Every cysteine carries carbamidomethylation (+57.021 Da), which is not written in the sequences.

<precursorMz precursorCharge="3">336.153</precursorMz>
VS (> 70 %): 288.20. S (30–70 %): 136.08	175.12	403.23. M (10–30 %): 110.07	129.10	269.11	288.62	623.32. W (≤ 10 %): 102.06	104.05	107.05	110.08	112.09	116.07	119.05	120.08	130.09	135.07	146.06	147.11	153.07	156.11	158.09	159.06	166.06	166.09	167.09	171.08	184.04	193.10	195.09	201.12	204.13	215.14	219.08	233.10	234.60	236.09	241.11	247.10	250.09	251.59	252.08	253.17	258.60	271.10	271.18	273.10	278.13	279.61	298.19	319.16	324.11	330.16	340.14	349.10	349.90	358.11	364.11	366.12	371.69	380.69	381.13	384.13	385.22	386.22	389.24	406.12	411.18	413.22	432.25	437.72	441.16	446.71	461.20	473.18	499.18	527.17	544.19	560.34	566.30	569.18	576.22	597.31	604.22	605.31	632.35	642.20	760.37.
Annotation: imm. M (104.05), imm. H (110.07), imm. R-NH3 (112.09), imm. Y (136.08), y1-NH3 (158.09), int(HG-CO) (167.09), y1 (175.12), int(HG) (195.09), a2 (219.08), int(MH-CO) (241.11), int(MH) (269.11), y2-NH3 (271.18), y2 (288.20), b3-H2O (366.12), y6-H2O 2+ (371.69), y6 2+ (380.69), b3 (384.13), y3-H2O (385.22), y3 (403.23), b4 (441.16), int(HGYD) (473.18), y4 (566.30), a5 (576.22), b5 (604.22), y5-H2O (605.31), y5 (623.32), y6 (760.37)
ID: DMHGYDIR (99%)
PTMs: none; Protein's organism: Homo sapiens; Neutral mass: 1005.437 Da; Order not shown by the fragments: D1-M2

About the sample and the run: Sample origin: Homo sapiens. Conditions of this sample: extract: whole proteome; method: triplex SILAC (light/medium/heavy), basic reversed-phase fractionation, Q Exactive; silac mix: light DMSO, medium lenalidomide 1 uM, heavy lenalidomide 10 uM; fraction: 12. The digesting enzyme was trypsin. Note that fragmentation was by HCD.